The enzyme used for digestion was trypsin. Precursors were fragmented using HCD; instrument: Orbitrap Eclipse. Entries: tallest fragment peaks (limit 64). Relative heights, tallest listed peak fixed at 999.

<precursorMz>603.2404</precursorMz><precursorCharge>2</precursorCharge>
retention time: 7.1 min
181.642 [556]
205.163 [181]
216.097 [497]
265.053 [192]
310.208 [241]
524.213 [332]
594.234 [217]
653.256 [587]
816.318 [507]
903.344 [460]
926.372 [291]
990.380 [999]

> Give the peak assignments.
990.380  y8
653.256  y5
816.318  y6
216.097  b2
903.344  y7
524.213  y4
594.234  p-H2O++

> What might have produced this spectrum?
TNSSYEDM[Oxidation]SR (0.99)

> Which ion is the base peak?
m/z 990.380 is y8: the last 8 residues (SSYEDMSR), charge 1+.